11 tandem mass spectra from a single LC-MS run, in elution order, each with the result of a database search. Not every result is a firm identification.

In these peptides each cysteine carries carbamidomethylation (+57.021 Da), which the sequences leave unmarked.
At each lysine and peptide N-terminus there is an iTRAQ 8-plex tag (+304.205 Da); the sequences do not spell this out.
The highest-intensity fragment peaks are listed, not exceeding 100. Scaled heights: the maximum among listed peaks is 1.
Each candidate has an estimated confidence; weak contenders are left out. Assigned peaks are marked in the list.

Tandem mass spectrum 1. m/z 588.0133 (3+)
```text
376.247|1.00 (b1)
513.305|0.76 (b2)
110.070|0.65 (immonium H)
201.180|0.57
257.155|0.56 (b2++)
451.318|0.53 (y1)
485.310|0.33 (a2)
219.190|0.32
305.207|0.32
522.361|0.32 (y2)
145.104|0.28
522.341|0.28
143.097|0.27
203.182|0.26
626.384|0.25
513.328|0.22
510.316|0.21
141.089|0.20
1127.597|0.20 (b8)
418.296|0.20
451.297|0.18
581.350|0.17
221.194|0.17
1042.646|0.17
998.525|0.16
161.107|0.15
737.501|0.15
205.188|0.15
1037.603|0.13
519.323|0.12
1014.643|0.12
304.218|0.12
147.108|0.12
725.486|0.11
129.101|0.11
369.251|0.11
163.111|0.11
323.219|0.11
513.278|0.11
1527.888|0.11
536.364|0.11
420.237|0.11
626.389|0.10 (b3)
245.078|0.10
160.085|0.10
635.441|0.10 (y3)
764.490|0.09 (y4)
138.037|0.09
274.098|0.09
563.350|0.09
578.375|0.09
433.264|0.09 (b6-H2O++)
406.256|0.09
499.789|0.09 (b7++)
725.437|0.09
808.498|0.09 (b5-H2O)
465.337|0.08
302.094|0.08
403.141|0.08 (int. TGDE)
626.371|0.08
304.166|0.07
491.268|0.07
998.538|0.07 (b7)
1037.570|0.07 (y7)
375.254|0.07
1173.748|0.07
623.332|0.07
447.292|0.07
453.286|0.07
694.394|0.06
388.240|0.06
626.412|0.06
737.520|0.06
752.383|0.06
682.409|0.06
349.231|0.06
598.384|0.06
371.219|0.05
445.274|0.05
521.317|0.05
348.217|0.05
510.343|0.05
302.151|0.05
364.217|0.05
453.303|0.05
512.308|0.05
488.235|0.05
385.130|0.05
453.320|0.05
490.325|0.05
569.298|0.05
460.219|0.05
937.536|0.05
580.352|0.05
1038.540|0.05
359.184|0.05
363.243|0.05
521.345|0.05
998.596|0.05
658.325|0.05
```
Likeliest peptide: AHLVTGDELAK
Probability: 99%
Alternatives: none in contention
Theoretical neutral mass: 1761.0246 Da
Bond coverage: 8 of 10
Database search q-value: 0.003

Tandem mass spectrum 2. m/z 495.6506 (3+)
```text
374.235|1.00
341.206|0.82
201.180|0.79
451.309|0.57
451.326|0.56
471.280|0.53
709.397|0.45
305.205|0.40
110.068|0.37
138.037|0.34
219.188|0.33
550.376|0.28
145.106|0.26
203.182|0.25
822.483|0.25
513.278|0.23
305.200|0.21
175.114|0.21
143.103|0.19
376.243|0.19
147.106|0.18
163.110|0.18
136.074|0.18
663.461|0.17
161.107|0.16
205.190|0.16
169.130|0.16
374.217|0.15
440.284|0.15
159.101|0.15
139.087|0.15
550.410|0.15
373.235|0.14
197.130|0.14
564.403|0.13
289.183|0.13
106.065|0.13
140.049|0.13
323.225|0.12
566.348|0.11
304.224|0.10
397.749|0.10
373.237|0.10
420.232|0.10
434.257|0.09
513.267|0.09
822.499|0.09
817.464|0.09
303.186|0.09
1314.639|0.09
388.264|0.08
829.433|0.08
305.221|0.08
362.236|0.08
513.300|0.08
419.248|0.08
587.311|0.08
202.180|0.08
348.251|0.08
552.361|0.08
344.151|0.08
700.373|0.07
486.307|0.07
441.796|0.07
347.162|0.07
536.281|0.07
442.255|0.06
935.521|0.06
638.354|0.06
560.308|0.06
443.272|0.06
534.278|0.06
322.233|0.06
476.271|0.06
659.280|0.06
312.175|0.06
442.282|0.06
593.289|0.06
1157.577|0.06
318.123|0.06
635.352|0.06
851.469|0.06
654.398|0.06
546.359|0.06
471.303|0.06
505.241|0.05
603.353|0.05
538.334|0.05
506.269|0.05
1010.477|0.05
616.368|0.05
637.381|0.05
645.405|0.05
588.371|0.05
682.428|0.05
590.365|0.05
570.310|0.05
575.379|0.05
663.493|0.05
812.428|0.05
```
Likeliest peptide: unassigned

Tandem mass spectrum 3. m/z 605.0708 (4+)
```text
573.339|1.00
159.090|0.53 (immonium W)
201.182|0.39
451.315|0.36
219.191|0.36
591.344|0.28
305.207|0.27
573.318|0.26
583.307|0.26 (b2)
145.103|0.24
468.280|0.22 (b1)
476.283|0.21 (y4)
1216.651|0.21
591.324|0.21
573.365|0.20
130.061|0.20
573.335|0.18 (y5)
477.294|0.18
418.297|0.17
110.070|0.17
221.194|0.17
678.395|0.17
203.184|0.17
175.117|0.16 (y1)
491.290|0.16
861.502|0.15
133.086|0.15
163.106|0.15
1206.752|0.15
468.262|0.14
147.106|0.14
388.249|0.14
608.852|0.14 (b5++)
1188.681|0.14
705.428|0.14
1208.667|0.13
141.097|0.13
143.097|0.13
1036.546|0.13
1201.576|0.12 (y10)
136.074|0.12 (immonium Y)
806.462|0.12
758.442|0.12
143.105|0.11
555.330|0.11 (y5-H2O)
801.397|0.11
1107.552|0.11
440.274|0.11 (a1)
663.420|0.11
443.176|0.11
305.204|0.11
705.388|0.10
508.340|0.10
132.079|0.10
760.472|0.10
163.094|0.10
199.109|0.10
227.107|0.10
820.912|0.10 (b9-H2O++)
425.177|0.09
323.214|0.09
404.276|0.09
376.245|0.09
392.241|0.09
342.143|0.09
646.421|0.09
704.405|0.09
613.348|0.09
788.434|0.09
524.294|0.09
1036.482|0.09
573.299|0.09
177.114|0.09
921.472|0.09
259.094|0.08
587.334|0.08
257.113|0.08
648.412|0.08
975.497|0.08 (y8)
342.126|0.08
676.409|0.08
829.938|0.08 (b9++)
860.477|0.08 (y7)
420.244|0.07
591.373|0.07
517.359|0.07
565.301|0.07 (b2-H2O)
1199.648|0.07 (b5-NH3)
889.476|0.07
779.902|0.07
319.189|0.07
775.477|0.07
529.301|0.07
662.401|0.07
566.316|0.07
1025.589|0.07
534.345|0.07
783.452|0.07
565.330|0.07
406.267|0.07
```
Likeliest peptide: YN(deam)NSKPEDTWPTISR
Probability: 95%
Alternatives: none in contention
Theoretical neutral mass: 2416.2484 Da
Bond coverage: 9 of 14
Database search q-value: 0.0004
Taxon: Arachis hypogaea

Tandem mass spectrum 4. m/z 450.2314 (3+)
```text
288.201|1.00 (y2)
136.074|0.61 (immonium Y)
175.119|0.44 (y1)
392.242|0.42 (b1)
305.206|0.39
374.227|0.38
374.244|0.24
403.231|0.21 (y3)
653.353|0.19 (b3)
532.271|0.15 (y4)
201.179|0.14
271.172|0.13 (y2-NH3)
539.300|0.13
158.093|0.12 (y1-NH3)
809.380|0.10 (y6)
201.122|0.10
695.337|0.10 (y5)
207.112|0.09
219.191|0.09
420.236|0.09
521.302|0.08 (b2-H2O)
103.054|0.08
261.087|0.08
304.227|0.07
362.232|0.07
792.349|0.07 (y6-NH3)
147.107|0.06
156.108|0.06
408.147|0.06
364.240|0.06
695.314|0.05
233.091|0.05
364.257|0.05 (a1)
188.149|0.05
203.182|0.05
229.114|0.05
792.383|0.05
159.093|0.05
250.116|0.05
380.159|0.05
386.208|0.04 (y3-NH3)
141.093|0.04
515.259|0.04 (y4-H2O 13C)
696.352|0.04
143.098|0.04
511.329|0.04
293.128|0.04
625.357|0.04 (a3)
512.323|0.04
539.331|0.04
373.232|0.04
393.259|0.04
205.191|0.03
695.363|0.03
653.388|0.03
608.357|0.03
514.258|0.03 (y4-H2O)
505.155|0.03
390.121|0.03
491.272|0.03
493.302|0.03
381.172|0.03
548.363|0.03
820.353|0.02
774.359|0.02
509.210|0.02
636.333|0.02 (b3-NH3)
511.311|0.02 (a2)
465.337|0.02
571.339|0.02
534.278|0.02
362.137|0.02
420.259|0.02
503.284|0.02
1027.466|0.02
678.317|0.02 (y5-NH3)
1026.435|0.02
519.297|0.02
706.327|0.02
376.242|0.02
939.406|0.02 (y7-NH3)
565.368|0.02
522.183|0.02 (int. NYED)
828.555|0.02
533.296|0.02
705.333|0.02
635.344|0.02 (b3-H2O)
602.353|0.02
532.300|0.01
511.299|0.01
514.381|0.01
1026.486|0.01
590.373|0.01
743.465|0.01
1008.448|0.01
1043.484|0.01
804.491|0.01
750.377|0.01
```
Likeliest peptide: SFNYEDLR picked at isotope +1
Probability: 99%
Alternatives: none in contention
Theoretical neutral mass: 1346.6773 Da
Bond coverage: 7 of 7
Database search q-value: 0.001

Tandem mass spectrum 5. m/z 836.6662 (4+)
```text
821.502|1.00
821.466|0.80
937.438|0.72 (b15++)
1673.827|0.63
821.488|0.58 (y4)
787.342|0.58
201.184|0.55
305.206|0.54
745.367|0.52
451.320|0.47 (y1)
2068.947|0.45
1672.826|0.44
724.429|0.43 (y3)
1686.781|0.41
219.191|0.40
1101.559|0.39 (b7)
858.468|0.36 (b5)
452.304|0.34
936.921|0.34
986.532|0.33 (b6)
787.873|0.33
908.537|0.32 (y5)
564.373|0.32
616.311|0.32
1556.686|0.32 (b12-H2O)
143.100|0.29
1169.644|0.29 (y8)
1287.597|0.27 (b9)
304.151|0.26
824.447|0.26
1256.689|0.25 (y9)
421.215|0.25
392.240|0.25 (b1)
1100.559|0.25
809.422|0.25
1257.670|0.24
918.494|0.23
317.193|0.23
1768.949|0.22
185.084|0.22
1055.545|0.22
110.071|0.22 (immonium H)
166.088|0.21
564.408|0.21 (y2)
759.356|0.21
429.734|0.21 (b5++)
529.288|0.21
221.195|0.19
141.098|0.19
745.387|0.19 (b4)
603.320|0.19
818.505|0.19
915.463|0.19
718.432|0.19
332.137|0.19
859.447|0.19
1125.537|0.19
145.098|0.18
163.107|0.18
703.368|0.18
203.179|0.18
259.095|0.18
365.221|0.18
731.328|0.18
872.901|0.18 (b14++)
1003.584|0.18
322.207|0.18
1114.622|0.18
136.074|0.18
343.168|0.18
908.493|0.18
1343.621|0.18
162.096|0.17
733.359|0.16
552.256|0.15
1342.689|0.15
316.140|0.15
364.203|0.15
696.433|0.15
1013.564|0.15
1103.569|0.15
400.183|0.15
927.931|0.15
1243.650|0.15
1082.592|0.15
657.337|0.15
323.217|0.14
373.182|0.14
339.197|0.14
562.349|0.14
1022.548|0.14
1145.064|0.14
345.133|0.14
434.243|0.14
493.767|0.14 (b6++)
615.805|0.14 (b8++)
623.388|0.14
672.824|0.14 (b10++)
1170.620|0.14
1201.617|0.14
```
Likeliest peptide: SHSEIQDEGGN(deam)N(deam)IGEITSGGFSPCLK
Probability: 50%
Alternatives: SHSEIQDEGGN(deam)NIGEITSGGFSPCLK picked at isotope +1 [25%]; SHSEIQDEGGNN(deam)IGEITSGGFSPCLK picked at isotope +1 [20%]
Either deamidation, or the instrument picked a heavier isotope.

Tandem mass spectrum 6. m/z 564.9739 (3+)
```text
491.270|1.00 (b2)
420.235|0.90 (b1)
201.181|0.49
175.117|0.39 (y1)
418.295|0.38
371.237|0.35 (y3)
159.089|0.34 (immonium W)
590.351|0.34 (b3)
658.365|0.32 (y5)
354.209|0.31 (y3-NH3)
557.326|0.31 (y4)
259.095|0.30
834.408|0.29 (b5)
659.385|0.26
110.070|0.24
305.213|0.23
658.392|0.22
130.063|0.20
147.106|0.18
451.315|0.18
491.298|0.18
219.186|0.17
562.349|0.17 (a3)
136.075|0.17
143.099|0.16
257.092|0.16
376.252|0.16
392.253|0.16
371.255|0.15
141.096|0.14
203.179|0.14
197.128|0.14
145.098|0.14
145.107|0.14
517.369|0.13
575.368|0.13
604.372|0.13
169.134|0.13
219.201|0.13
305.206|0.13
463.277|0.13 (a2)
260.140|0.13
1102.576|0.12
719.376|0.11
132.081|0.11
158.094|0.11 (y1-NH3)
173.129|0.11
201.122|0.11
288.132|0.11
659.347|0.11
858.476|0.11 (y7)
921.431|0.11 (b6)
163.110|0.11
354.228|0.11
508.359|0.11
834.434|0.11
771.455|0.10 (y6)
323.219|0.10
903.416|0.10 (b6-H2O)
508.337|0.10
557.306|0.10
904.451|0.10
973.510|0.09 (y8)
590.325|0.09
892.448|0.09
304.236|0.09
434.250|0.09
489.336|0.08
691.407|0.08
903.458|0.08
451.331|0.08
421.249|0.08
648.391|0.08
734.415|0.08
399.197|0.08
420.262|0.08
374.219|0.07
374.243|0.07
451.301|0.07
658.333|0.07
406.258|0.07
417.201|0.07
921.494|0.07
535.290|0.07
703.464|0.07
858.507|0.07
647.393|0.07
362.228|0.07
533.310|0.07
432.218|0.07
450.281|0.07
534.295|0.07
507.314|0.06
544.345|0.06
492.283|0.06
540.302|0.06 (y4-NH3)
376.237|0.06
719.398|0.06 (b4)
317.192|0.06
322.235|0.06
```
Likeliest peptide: DAVEDSITWPVR picked at isotope +1
Probability: 99%
Alternatives: none in contention
Theoretical neutral mass: 1690.8833 Da
Bond coverage: 10 of 11
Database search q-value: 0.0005
Taxon: Arachis hypogaea

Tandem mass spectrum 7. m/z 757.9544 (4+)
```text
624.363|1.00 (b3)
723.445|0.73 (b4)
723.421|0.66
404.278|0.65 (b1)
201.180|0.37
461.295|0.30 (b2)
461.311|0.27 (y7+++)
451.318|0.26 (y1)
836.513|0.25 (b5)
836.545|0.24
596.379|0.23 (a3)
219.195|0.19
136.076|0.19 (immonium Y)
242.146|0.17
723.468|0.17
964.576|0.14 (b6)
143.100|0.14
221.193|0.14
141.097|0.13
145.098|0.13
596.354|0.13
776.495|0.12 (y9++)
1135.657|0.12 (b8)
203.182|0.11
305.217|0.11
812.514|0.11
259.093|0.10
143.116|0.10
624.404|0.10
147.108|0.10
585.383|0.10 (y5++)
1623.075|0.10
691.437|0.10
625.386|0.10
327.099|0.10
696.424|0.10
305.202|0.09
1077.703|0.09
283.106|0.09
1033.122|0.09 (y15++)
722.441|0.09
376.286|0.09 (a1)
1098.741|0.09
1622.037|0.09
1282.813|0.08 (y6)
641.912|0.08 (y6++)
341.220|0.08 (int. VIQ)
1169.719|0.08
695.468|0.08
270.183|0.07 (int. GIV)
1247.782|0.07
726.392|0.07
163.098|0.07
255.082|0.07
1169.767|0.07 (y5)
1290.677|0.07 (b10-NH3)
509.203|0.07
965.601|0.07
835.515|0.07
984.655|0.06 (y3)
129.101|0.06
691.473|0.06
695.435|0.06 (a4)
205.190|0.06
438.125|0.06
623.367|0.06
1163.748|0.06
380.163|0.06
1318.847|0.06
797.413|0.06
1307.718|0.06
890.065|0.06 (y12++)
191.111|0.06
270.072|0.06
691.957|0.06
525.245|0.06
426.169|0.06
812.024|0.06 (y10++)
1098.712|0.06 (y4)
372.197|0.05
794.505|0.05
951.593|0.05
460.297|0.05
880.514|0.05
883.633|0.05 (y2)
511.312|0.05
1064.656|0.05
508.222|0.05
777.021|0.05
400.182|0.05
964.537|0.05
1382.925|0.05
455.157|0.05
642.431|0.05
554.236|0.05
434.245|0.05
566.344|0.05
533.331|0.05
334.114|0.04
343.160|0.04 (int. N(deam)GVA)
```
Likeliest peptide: VGYVIQGNN(deam)GVAGIVLANTKK
Probability: 75%
Alternatives: VGYVIQGNNGVAGIVLANTKK picked at isotope +1 [10%]; VGYVIQGN(deam)NGVAGIVLANTKK [10%]
Either deamidation, or the instrument picked a heavier isotope.
Taxon: Arachis hypogaea

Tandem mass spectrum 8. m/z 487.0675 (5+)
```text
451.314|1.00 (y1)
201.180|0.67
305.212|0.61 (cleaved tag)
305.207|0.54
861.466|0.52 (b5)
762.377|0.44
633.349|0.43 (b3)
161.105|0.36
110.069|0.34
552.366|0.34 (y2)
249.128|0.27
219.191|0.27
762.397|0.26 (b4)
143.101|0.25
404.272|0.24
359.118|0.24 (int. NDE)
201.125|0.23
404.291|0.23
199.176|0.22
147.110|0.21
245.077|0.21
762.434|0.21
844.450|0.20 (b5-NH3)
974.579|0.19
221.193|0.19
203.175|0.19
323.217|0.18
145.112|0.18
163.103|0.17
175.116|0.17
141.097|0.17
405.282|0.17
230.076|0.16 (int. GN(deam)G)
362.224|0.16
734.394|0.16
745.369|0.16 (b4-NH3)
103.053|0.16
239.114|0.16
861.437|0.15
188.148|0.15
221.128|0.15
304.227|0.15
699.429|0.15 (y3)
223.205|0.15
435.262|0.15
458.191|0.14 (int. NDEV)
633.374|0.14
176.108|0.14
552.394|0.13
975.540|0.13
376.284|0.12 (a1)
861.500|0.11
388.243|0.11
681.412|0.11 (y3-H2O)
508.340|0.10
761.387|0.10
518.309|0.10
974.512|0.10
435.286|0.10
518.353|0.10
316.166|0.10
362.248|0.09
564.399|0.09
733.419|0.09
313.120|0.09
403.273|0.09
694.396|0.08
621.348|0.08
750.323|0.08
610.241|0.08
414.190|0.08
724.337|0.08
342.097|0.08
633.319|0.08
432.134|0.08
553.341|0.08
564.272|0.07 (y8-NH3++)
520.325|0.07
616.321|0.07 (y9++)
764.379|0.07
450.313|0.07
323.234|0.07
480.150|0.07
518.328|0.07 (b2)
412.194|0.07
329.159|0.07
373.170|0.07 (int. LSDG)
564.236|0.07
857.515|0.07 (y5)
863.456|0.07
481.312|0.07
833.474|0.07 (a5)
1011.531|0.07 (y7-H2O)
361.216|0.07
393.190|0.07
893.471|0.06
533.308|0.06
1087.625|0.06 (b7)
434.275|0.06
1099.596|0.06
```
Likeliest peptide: VNDEVLLLSDGN(deam)GTFTK
Probability: 85%
Alternatives: VNDEVLLLSDGNGTFTK picked at isotope +1 [5%]
Either deamidation, or the instrument picked a heavier isotope.
Theoretical neutral mass: 2430.3103 Da
Bond coverage: 10 of 16

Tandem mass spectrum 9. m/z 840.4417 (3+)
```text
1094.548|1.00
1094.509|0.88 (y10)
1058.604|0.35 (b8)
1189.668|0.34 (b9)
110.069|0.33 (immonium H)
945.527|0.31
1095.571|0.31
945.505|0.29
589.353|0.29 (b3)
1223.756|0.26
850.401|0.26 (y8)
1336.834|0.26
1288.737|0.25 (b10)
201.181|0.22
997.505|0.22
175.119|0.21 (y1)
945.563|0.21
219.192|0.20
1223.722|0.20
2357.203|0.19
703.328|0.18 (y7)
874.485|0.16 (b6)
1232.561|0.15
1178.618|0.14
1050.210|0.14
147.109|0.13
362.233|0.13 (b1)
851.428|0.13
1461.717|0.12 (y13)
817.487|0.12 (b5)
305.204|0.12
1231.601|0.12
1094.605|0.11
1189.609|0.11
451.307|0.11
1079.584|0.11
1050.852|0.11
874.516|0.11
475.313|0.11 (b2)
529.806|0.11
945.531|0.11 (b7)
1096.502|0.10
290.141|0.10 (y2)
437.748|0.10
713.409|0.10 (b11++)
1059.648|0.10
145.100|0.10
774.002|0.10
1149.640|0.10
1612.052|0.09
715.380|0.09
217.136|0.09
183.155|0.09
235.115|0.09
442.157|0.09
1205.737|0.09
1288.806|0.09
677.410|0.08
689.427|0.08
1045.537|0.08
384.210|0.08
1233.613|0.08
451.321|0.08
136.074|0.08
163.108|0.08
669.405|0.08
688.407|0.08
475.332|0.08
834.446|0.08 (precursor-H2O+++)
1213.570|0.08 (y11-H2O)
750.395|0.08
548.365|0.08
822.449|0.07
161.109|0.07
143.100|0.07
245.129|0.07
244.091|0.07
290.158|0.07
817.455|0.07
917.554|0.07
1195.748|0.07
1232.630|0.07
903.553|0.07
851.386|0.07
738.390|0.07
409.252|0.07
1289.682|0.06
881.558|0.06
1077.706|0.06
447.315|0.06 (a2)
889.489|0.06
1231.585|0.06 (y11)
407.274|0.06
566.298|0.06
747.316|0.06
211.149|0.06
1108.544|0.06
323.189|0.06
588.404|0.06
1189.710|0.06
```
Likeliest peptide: GINVEGAIMVHPFFGGLGEDR
Probability: 99%
Alternatives: none in contention
Theoretical neutral mass: 2518.2945 Da
Bond coverage: 14 of 20
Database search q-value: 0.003

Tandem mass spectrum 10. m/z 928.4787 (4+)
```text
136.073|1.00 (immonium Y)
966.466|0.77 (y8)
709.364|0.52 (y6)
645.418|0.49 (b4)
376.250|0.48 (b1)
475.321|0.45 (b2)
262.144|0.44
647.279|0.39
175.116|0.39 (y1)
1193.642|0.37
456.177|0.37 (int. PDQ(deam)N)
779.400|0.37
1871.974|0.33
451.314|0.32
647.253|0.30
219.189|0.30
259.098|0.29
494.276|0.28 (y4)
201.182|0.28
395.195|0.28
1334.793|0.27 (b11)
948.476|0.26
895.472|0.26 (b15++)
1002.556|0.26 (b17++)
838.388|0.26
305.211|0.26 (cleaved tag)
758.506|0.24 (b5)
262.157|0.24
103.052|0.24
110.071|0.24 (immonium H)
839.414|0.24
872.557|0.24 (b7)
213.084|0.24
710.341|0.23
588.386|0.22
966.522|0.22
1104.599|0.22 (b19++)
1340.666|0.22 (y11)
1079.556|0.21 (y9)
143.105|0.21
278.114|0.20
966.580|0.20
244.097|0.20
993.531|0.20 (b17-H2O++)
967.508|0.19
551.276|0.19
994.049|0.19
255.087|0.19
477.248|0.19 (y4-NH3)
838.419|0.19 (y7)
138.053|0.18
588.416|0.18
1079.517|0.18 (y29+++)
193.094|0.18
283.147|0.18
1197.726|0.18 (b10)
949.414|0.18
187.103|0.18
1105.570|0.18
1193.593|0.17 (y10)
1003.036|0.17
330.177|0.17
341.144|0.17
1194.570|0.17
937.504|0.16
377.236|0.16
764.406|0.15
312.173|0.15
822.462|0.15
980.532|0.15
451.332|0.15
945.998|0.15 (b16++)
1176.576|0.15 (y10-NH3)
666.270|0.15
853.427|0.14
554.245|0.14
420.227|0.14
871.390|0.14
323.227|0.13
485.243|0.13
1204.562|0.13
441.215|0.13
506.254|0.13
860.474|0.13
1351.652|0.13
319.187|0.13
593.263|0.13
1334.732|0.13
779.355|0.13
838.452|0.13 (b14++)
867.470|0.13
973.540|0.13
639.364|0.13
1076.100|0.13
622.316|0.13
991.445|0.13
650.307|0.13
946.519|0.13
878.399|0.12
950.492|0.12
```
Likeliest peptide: AVLGIGGPLDHPDQ(deam)NTLFGYFNIQESQVGYR
Probability: 60%
Alternatives: AVLGIGGPLDHPDQN(deam)TLFGYFNIQESQVGYR [35%]
Localization is not certain.
Taxon: Arachis hypogaea

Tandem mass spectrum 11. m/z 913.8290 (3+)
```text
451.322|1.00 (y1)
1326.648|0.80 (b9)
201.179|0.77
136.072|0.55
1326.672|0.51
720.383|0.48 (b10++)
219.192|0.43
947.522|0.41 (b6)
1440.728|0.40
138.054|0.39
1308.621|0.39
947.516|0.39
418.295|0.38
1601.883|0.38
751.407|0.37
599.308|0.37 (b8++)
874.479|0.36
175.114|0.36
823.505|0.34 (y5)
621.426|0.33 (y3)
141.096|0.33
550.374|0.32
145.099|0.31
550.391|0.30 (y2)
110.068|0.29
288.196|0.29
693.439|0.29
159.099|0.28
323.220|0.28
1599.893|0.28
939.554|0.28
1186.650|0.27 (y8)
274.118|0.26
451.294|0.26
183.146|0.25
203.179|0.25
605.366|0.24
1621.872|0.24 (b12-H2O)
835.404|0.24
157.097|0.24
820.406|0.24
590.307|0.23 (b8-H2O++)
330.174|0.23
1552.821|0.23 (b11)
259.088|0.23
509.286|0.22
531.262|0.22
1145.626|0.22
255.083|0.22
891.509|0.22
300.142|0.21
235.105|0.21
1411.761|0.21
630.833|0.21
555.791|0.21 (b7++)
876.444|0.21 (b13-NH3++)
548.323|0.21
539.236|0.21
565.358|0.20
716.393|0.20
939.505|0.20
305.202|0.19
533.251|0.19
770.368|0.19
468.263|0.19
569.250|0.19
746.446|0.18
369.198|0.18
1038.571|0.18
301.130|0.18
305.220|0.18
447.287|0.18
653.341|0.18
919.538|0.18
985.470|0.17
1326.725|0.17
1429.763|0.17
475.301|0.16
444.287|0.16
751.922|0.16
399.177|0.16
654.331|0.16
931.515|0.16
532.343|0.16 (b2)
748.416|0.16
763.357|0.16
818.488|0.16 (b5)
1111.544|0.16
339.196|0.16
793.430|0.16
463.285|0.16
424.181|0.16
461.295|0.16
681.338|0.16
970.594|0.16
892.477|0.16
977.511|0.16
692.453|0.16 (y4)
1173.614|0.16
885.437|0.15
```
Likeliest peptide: RATGQEYSELLSEFMAAVK picked at isotope +1
Probability: 99%
Alternatives: none in contention
Theoretical neutral mass: 2737.4570 Da
Bond coverage: 13 of 18
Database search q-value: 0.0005
Taxon: Arachis hypogaea

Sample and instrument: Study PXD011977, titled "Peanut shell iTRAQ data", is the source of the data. organism=Arachis hypogaea. The sample: run type: fraction series; material: shell; extract: high-pH reversed-phase peptide fraction; itraq channels: mixed treatment conditions. For digestion, trypsin was used. Analysis was carried out on TripleTOF 5600.